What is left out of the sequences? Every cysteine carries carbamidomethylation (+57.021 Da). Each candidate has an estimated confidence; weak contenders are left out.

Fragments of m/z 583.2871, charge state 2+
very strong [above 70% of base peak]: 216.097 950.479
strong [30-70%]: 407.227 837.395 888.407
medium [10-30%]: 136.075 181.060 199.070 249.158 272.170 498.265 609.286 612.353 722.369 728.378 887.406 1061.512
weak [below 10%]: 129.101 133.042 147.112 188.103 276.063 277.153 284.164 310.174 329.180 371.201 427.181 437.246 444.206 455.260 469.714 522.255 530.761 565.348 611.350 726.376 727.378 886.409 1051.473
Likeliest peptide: SQLDISDPYK, 99%
Modified residues: none | Error: -5.7 ppm | Bonds covered: 8 of 9 | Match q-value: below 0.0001 | Protein match: Interferon regulatory factor 4 (IRF4, Q15306) | Species: Homo sapiens
Annotation: 129.101 [y_1-18], 136.075 [Imm-Y], 147.112 [y_1], 188.103 [a_2], 199.070 [b_2-17], 216.097 [b_2], 310.174 [y_2], 329.180 [b_3], 407.227 [y_3], 427.181 [b_4-17], 444.206 [b_4], 522.255 [y_4], 530.761 [y_9-18^2+], 609.286 [y_5], 722.369 [y_6], 837.395 [y_7], 950.479 [y_8], 1061.512 [y_9-17]

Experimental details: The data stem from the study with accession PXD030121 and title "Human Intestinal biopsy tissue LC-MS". Material from Homo sapiens was analysed. Recorded for this sample: material: colon biopsy tissue; clinical group: severe ulcerative colitis; treatment: none (no infliximab history). The peptides result from digestion with trypsin. MS2 spectra: HCD, acquired on Orbitrap Exploris 480.